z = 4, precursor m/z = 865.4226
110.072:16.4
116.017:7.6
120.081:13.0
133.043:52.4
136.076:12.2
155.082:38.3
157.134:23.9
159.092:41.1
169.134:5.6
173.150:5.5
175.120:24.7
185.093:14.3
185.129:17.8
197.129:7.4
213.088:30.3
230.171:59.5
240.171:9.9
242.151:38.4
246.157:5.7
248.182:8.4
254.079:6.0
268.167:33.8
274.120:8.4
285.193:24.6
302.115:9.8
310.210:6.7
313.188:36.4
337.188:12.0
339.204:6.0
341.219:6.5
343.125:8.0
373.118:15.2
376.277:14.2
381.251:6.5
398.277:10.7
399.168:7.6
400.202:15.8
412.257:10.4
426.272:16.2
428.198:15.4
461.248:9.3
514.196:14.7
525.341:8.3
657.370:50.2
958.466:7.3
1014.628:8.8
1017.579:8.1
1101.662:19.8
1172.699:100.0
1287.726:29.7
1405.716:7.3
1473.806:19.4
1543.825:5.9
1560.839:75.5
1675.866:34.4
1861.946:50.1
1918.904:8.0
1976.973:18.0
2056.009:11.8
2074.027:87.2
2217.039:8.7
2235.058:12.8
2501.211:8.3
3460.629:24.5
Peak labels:
mz,ion
175.120,y1 +R
246.157,y2 +A
461.248,y4 +TN
657.370,y6 +PV
1014.628,y7 +K[TMT6plex]
1101.662,y8 +S
1172.699,y9 +A
1287.726,y10 +D
1473.806,y11 +W
1560.839,y12 +S
1675.866,y13 +D
1861.946,y14 +W
1976.973,y15 +D
2074.027,y16 +P
2501.211,y20
185.129,b2 +AL
242.151,b3 +G
313.188,b4 +A
426.272,b5 +L
525.341,b6 +V
958.466,b10
1543.825,y12-NH3
2056.009,y16-H2O
2217.039,y17-NH3
157.134,a2
285.193,a4
398.277,a5
155.082,int. PG
169.134,int. PV-CO
185.093,int. PD-CO
197.129,int. PV
213.088,int. PD
268.167,int. PGL
274.120,int. SW
302.115,int. DW
339.204,int. APGL
341.219,int. GALV
373.118,int. C[Carbamidomethyl]PD
399.168,int. PDW
428.198,int. PGLC[Carbamidomethyl]
514.196,int. PDWD
133.043,C(cam) immonium
159.092,W immonium
230.171,cleaved tag
Best hit: ALGALVDSC[Carbamidomethyl]APGLC[Carbamidomethyl]PDWDSWDASK[TMT6plex]PVTNAR (almost certain)
Chemical formula: C147[13C]4H233N40[15N]O48S2; Calculated mass: 3457.6598 Da; Share of listed intensity explained: 84%; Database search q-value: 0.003; Protein match: Filamin-A (FLNA, P21333); Position in protein: 197-226; Protein's organism: Homo sapiens; Stretches of unproven order: A1-L2, D7-A10, P11-C14, P25-V26, T27-N28

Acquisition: The material is from Homo sapiens. Conditions of this sample: strain: iPSC line with NKX2-1 GFP and SFTPC tdTomato reporters; material: iPSC-derived alveolar epithelial type 2 cells; genotype: doxycycline-inducible KRAS G12D in AAVS1; extract: whole proteome; tmt mix: doxycycline vs vehicle. Proteolytic enzyme: trypsin. Data were collected on Q Exactive HF-X. Fragments with a clear isotope pattern were recalculated as singly charged ions.